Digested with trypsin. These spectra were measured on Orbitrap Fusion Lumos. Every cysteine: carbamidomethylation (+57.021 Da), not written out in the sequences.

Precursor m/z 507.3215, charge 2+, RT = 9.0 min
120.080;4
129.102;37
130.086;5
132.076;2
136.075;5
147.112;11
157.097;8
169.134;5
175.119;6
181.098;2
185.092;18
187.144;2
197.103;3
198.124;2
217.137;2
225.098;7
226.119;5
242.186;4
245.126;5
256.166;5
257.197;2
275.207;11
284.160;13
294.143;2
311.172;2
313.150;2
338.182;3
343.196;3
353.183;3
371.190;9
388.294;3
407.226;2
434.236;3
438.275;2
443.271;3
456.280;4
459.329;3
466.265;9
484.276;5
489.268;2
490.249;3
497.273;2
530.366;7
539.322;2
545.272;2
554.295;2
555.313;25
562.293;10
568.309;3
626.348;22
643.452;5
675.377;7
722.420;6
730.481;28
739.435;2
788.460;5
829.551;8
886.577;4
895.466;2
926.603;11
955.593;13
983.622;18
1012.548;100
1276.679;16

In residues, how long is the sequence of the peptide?
Number of residues: 9.

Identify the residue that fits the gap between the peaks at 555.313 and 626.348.
The step is 71.035; alanine (A) has residue mass 71.037 and matches it.

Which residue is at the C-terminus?
K, lysine.

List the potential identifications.
  ELQLAALKK (prob. 99%)

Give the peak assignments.
| m/z | ion |
|---|---|
| 129.102 | y1-H2O |
| 130.086 | y1-NH3 |
| 147.112 | y1 |
| 256.166 | LAA internal |
| 257.197 | y2-H2O |
| 275.207 | y2 |
| 343.196 | a3 |
| 353.183 | b3-H2O |
| 371.190 | b3 |
| 388.294 | y3 |
| 456.280 | a4 |
| 459.329 | y4 |
| 466.265 | b4-H2O |
| 484.276 | b4 |
| 530.366 | y5 |
| 555.313 | b5 |
| 626.348 | b6 |
| 643.452 | y6 |
| 739.435 | b7 |

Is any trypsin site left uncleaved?
1 found, after K8.

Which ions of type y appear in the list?
y1, y2, y3, y4, y5 and y6.

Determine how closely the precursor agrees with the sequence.
The deviation from the calculated m/z of 507.3213 is +0.4 ppm.